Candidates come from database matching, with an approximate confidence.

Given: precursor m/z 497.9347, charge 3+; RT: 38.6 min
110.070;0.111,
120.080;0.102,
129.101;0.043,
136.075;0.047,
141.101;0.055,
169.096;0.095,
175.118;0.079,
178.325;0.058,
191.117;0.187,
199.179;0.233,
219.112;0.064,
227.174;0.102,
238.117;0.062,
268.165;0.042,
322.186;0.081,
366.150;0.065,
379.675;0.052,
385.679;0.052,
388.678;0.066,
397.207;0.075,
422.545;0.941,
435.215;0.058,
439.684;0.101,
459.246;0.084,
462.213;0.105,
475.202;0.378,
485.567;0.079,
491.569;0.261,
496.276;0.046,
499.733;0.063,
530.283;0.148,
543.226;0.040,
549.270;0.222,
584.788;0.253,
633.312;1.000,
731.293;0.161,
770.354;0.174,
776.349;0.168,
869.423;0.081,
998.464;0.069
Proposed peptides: {"ILPAVEVHGENSAR": 0.99}
Modified residues: none
Formula: C64H106N20O21
Monoisotopic mass: 1490.7841 Da
Observed mass: 1490.782 Da
Identified fragments:
y_12 2+ 633.312
y_12 3+ 422.545
y_11 2+ 584.788
a_2 199.179
y_10 2+ 549.270
y_7 770.354
imm. H 110.070
b_2 227.174
internal PA 169.096
y_8 869.423
y_1 175.118
internal PAVE 397.207
y_9 998.464
y_9 2+ 499.733
y_8 2+ 435.215
internal PA-CO 141.101
y_7 2+ 385.679
internal PAVEV 496.276
internal PAV 268.165

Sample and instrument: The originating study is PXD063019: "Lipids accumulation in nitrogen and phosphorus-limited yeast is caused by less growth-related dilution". The study's record names Yarrowia lipolytica and Rhodotorula toruloides. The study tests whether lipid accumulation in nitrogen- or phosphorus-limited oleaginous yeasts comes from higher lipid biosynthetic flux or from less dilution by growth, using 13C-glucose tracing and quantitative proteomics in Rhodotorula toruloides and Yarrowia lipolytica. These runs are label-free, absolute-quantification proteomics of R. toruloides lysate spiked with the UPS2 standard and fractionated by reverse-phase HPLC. Sample conditions: strain: IFO0880; material: cells; method: label-free data-dependent acquisition, Orbitrap Fusion Lumos. The enzyme used for digestion was trypsin. Fragmentation mode: HCD.